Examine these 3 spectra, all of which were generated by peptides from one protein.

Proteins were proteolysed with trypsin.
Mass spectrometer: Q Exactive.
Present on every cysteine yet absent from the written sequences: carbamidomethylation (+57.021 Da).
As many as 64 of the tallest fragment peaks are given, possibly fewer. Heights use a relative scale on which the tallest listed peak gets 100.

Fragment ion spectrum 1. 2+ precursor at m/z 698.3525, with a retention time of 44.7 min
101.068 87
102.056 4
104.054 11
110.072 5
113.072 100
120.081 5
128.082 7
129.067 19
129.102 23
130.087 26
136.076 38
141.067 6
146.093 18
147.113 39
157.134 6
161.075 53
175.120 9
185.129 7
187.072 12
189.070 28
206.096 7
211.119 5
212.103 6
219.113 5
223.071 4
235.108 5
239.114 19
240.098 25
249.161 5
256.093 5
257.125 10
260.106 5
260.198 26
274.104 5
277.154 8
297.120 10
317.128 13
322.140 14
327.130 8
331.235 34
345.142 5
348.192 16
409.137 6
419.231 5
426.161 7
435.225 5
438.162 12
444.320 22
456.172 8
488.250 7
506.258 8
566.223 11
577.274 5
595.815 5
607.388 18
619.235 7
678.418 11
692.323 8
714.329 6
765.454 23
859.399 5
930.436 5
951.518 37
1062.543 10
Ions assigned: 102.056 is imm E, 104.054 is imm M, 129.102 is y1-18, 130.087 is y1-17, 136.076 is imm Y, 147.113 is y1, 157.134 is int. LA-28, 161.075 is a2, 185.129 is int. LA, 187.072 is int. GE, 189.070 is b2, 235.108 is int. AY, 249.161 is int. YL-28, 256.093 is int. GES-18, 257.125 is int. QQ, 260.106 is int. MQ, 260.198 is y2, 274.104 is int. GES, 277.154 is int. YL, 317.128 is b3, 322.140 is int. SAY, 331.235 is y3, 345.142 is int. GESA, 348.192 is int. AYL, 419.231 is int. AYLA, 435.225 is int. SAYL, 444.320 is y4, 607.388 is y5, 678.418 is y6, 765.454 is y7, 951.518 is y9, 1062.543 is y10-17
Rank 1: GMQQGESAYLALK (secure)

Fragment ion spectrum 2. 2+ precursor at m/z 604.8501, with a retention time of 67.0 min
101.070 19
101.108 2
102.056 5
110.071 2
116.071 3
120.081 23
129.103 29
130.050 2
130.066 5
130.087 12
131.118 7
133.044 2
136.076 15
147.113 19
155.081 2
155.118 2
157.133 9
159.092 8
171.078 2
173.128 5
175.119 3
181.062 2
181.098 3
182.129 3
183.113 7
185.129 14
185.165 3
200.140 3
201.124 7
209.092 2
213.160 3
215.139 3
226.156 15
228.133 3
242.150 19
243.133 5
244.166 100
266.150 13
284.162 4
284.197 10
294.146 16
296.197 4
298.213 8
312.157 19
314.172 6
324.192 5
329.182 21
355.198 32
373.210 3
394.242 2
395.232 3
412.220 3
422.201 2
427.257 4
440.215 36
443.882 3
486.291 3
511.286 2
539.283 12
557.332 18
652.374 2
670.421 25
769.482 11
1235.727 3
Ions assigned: 101.070 is imm Q, 101.108 is imm K, 102.056 is imm E, 129.103 is y1-18, 130.087 is y1-17, 147.113 is y1, 157.133 is int. LA-28, 171.078 is a2, 173.128 is int. SL-28, 181.062 is b2-18, 183.113 is int. SL-18, 185.129 is int. LA, 185.165 is int. VL-28, 200.140 is int. QV-28, 201.124 is int. SL, 213.160 is int. VL, 215.139 is int. LE-28, 226.156 is y2-18, 228.133 is int. QV, 242.150 is int. LQ, 243.133 is int. LE, 244.166 is y2, 284.162 is a3, 284.197 is int. VLA, 294.146 is b3-18, 298.213 is int. LAL, 312.157 is b3, 314.172 is int. ALE, 329.182 is int. SLQ, 355.198 is y3-18, 373.210 is y3, 412.220 is a4, 422.201 is b4-18, 427.257 is int. LALE, 440.215 is b4, 486.291 is y4, 511.286 is a5, 539.283 is b5, 557.332 is y5, 652.374 is b6, 670.421 is y6, 769.482 is y7
Rank 1: (pyro)-QSLQVLALEPK (secure)

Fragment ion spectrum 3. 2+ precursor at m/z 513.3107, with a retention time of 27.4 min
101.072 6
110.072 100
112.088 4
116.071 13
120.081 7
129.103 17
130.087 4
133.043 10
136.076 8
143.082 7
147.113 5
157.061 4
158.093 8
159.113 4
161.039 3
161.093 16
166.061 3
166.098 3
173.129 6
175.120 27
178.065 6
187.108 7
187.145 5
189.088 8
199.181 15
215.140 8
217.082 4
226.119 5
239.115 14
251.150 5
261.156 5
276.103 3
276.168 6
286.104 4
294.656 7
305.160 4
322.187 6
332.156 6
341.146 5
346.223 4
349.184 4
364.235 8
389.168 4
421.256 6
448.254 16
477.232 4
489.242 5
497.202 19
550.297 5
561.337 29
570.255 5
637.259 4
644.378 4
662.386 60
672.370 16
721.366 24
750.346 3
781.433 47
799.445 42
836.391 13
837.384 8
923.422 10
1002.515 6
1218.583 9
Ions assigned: 110.072 is imm H, 112.088 is imm R-17, 158.093 is y1-17, 159.113 is int. VS-28, 175.120 is y1, 187.108 is int. VS, 187.145 is int. TI-28, 199.181 is a2, 215.140 is int. TI, 239.115 is int. HT, 251.150 is int. IH, 332.156 is y3-17, 346.223 is b3-18, 349.184 is y3, 364.235 is b3, 448.254 is y4, 561.337 is y5, 644.378 is y6-18, 662.386 is y6, 781.433 is y7-18, 799.445 is y7
Rank 1: LIHTIVSSR (secure)

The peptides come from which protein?
Metalloprotease TldD/E C-terminal domain-containing protein (HMPREF9195_00436, A0AA87NSM9, Treponema medium).

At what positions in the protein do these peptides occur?
QSLQVLALEPK (215-225), GMQQGESAYLALK (257-269), LIHTIVSSR (312-320).

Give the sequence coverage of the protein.
Of the 454 residues in the protein, the peptides cover 33, or 7%.